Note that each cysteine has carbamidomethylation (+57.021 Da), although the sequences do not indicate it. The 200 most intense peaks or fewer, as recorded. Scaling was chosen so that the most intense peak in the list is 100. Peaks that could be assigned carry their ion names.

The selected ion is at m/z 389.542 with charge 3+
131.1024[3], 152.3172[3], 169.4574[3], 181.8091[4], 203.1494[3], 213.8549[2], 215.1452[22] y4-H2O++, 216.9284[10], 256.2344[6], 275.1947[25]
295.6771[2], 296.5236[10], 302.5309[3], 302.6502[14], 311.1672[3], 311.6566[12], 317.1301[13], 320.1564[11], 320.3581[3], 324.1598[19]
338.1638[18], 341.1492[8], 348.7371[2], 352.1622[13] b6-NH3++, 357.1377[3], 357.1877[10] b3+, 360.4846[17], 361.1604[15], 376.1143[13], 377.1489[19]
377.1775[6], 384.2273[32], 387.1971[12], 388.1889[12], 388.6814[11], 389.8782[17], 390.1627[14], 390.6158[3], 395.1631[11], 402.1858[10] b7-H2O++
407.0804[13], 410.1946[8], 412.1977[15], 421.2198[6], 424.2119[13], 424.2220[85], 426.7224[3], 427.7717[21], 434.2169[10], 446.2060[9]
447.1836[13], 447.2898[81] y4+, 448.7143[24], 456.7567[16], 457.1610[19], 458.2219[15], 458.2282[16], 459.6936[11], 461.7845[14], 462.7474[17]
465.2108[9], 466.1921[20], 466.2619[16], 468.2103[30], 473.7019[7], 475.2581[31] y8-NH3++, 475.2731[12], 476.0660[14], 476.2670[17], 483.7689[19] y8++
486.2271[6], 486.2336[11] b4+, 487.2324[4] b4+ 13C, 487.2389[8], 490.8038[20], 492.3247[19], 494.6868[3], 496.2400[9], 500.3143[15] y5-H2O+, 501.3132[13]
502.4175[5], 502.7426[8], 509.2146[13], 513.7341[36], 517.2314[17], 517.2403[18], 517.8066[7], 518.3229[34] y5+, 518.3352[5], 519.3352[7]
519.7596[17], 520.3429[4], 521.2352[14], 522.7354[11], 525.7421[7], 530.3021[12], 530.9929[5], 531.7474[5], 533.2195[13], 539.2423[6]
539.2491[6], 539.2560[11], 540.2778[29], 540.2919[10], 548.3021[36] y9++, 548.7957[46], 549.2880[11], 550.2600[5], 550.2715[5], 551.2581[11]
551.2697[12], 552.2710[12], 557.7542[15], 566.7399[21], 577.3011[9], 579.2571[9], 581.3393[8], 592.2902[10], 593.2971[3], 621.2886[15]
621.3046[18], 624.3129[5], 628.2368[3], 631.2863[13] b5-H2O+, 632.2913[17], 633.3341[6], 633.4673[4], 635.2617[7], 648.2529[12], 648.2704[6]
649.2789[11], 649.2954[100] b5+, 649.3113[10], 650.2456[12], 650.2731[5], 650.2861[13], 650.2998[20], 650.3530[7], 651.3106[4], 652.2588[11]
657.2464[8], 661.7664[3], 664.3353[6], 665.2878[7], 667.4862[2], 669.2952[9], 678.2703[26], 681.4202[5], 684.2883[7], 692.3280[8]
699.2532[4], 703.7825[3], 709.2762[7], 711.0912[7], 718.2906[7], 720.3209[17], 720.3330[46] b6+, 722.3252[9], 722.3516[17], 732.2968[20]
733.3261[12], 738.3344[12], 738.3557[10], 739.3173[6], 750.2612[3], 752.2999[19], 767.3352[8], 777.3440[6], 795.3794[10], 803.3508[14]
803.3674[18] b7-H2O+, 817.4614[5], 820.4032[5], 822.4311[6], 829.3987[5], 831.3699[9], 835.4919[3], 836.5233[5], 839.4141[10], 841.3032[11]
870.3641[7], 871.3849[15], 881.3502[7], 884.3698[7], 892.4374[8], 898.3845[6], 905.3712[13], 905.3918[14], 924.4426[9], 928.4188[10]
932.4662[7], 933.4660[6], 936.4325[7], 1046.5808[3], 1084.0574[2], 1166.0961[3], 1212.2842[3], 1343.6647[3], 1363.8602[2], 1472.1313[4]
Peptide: AEREYATAKK
Match probability: 0.98
Modifications: none
Chemical formula: C50H83N15O17
Matched intensity: 19%
Backbone bonds with an ion: 6 of 9
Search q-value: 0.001
Source protein: Uncharacterized protein (NEF87_001843, A0ABY6HQE2)
Residues: 188-197
Species: Candidatus Lokiarchaeum
Order not fixed by the main ion series: T7-K10

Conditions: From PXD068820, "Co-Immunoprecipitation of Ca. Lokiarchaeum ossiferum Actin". Taxon: Candidatus Lokiarchaeum ossiferum. Recorded for this sample: material: formaldehyde-crosslinked cell lysate; treatment: anti-Lokiactin antibody pull-down; extract: immunoprecipitation, on-bead digest. Proteins were proteolysed with trypsin. Which instrument? timsTOF HT.